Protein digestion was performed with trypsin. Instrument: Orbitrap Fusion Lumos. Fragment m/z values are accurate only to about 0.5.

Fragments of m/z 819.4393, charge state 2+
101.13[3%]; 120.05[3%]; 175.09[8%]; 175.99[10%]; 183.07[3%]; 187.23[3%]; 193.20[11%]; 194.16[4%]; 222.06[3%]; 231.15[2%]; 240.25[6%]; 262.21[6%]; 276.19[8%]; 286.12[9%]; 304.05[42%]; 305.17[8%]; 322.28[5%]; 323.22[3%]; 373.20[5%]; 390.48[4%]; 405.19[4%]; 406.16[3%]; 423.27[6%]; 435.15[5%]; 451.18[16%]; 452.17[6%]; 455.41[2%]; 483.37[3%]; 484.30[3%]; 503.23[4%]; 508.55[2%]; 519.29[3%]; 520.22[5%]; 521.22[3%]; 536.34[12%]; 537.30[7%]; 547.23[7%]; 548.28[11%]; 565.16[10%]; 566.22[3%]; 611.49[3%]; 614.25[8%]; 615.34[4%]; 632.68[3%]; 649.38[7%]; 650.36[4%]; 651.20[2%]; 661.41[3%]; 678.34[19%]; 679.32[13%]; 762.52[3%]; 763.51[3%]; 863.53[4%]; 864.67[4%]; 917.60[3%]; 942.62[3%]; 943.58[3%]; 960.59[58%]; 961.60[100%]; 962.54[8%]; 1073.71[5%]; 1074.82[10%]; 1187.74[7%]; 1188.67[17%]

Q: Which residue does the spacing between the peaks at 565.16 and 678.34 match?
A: The difference is 113.18, which corresponds to leucine or isoleucine (L/I), residue mass 113.08.

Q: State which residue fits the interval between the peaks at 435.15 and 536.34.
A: Taking the difference yields 101.19, in agreement with threonine (T), residue mass 101.05.

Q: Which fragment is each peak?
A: 175.09 (y1 +R); 322.28 (y2 +F); 435.15 (y3 +L); 536.34 (y4 +T); 649.38 (y5 +L); 762.52 (y6 +L); 863.53 (y7 +T); 960.59 (y8 +P); 1073.71 (y9 +I); 1187.74 (y10 +N); 175.99 (b1 +(fo)-M(ox)); 304.05 (b2 +Q); 451.18 (b3 +F); 565.16 (b4 +N); 678.34 (b5 +I); 519.29 (y4-NH3); 942.62 (y8-H2O); 943.58 (y8-NH3); 286.12 (b2-H2O); 547.23 (b4-H2O); 548.28 (b4-NH3); 276.19 (a2); 120.05 (Imm-F); 452.17 (b3 isotope); 566.22 (b4 isotope)

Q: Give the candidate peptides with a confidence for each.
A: (fo)-M(ox)QFNIPTLLTLFR 0.90

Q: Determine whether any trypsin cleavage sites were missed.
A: No missed sites.